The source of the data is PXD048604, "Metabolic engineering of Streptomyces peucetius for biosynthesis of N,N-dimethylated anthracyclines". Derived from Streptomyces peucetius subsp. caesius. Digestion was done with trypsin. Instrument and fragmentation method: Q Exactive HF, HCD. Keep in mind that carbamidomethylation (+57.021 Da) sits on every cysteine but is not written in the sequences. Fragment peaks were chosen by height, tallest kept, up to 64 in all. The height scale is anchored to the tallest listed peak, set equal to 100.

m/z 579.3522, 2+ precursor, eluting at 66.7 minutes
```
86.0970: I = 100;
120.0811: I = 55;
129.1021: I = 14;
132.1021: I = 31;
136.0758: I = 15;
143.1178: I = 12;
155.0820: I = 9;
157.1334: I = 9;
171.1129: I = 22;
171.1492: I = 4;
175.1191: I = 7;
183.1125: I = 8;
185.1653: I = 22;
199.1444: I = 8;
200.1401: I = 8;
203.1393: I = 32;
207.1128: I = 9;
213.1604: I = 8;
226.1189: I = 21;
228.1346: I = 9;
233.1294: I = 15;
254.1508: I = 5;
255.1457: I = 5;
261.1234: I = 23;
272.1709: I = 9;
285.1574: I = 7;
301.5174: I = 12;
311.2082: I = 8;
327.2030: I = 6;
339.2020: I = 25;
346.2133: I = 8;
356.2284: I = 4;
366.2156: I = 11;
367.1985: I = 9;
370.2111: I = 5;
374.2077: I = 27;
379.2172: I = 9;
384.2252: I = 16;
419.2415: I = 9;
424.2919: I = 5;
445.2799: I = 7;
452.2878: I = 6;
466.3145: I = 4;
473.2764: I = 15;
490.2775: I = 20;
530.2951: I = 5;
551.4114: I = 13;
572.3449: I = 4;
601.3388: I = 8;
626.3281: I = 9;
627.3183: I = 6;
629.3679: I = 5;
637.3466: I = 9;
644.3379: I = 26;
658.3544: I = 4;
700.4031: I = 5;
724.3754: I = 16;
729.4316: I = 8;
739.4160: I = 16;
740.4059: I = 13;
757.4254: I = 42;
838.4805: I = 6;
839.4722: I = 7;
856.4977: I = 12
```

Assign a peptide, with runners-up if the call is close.
QVGVPYIVVAL [99%]

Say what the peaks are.
132.1021 = y1 | 203.1393 = y2 | 228.1346 = b2 | 285.1574 = b3 | 384.2252 = b4 | 644.3379 = b6 | 757.4254 = b7 | 856.4977 = b8 | 366.2156 = b4-H2O | 367.1985 = b4-NH3 | 626.3281 = b6-H2O | 627.3183 = b6-NH3 | 739.4160 = b7-H2O | 740.4059 = b7-NH3 | 838.4805 = b8-H2O | 839.4722 = b8-NH3 | 200.1401 = a2 | 356.2284 = a4 | 729.4316 = a7 | 143.1178 = int(VA-CO) | 171.1129 = int(VA) | 171.1492 = int(VV-CO) | 185.1653 = int(IV-CO) | 199.1444 = int(VV) | 213.1604 = int(IV) | 233.1294 = int(PY-CO) | 254.1508 = int(GVP) | 261.1234 = int(PY) | 374.2077 = int(PYI) | 473.2764 = int(VPYI) | 572.3449 = int(PYIVV) | 86.0970 = imm L/I | 136.0758 = imm Y

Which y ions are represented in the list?
y1 and y2.

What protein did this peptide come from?
Elongation factor Tu (tuf, A0ABY6ICY7), residues 127 to 137.